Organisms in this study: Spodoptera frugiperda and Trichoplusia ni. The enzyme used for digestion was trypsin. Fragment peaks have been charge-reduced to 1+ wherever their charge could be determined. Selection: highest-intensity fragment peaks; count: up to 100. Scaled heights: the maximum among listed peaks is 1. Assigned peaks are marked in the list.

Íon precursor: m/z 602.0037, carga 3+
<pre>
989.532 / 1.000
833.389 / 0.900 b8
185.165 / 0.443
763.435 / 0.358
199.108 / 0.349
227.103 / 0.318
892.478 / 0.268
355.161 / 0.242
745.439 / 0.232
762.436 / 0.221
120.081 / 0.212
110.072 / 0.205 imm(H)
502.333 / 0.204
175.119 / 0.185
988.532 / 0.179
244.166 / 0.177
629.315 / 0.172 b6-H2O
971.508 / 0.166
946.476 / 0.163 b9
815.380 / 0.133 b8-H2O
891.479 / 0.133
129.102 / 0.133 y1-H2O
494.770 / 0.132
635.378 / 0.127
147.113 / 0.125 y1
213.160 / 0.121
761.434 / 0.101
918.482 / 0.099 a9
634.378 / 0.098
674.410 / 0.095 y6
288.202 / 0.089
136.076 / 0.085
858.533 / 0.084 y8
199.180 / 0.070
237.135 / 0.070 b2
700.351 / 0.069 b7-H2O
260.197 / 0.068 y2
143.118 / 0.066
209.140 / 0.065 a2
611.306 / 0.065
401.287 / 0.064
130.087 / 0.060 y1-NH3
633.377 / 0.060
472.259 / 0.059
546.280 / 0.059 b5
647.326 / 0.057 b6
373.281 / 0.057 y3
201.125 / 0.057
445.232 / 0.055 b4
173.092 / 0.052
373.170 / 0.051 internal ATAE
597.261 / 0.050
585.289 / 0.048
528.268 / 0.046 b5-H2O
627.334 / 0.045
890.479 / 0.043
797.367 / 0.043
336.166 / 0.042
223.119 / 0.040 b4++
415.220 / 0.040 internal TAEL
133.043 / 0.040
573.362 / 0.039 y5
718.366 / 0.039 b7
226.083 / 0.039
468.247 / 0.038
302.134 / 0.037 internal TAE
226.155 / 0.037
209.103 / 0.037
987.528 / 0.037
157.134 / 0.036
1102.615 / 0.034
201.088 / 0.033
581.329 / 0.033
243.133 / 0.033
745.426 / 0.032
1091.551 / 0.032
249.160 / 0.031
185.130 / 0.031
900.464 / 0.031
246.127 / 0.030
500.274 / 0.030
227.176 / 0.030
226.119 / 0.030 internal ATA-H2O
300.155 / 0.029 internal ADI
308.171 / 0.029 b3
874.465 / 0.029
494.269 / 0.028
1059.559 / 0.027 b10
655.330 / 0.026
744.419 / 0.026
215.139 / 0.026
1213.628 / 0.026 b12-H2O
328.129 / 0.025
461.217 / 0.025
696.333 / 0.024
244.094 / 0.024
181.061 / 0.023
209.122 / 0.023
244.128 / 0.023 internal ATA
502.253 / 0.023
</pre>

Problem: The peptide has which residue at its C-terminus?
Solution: Lysine, symbol K.

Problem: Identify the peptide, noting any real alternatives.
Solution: HVAHTTADIIATAELLK
Certainty: 99%

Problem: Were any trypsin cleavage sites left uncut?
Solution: There are none.